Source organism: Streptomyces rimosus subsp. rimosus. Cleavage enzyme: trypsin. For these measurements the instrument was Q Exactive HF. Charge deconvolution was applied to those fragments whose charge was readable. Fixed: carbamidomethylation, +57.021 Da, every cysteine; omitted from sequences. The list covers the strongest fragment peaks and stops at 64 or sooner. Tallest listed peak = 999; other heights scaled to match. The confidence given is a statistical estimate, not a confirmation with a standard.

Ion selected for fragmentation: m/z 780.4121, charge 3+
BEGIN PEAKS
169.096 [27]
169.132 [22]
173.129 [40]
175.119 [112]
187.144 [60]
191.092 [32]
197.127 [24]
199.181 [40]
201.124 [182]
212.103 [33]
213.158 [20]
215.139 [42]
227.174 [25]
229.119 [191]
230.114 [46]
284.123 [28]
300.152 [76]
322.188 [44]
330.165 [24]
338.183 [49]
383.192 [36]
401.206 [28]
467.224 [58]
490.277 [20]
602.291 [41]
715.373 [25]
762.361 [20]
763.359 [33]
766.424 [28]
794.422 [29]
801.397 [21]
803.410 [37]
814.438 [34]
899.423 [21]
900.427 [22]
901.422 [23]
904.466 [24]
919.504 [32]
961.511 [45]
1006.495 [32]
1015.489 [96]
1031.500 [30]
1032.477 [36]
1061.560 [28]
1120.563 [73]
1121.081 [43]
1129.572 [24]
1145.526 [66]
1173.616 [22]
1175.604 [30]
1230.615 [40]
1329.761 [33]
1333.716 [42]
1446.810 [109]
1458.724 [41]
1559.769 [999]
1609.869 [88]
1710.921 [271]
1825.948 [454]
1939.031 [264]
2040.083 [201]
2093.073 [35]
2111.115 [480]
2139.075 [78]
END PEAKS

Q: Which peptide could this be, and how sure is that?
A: VEATLDTYLTAIETRPQVYR (0.99)

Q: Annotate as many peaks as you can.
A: 175.119 -> y1 +R, 338.183 -> y2 +Y, 919.504 -> y7, 1333.716 -> y11, 1446.810 -> y12 +L, 1609.869 -> y13 +Y, 1710.921 -> y14 +T, 1825.948 -> y15 +D, 1939.031 -> y16 +L, 2040.083 -> y17 +T, 2111.115 -> y18 +A, 229.119 -> b2 +VE, 300.152 -> b3 +A, 401.206 -> b4 +T, 904.466 -> y15-H2O^2, 961.511 -> y16-NH3^2, 383.192 -> b4-H2O, 201.124 -> a2, 187.144 -> internal-TL-CO, 197.127 -> internal-TL-H2O, 215.139 -> internal-TL, 330.165 -> internal-TLD

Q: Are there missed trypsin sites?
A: Zero.

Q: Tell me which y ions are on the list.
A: y1, y2, y7, y11, y12, y13, y14, y15, y16, y17 and y18.

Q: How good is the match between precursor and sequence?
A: theoretical_mz=780.4129; error=-1.0 ppm.